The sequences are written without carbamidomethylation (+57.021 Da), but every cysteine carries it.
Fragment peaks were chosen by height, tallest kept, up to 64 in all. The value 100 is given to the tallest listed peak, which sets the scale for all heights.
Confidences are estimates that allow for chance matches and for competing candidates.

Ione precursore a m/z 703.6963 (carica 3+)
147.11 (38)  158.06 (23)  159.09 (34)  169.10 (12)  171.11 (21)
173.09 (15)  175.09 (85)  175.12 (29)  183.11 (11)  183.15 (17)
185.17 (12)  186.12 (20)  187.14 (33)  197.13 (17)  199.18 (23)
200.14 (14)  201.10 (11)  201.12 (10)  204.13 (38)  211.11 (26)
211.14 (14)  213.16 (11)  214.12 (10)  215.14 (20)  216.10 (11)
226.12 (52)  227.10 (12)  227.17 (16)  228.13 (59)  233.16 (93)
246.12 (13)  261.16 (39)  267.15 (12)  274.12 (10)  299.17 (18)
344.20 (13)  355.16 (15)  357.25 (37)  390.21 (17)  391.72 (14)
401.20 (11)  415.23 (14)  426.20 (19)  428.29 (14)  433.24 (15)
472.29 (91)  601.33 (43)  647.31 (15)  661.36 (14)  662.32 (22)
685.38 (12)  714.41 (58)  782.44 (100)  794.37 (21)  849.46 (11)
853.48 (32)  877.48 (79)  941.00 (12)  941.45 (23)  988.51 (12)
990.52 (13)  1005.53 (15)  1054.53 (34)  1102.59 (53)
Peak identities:
a2	233.16
y4	472.29
y7	877.48
y4-NH3^2	228.13
y6	714.41
y9	1102.59
y5	601.33
b2	261.16
y1	175.12
y8	1005.53
b4	433.24
b6	661.36
b4-H2O	415.23
b3-H2O	344.20
y8-NH3	988.51
int TAID	401.20
Peptide: FITAIDMTNPQYLEPLSR
Confidence: 0.99
Precursor error: +2.8 ppm
Share of listed intensity explained: 37%
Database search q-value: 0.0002
Organism: Taeniopygia guttata
Order not fixed by the main ion series: F1-I2, T3-A4, I5-D6, M7-N9, P15-S17

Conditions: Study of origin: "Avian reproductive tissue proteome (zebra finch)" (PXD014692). Source organism: Taeniopygia guttata. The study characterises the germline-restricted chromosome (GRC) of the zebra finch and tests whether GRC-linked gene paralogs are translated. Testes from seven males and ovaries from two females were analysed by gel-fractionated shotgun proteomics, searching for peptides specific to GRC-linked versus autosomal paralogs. The sample: run type: fraction series; extract: RIPA buffer protein extract, SDS-PAGE in-gel tryptic digest. The protease used was trypsin. Note that the data were acquired on Q Exactive with HCD fragmentation.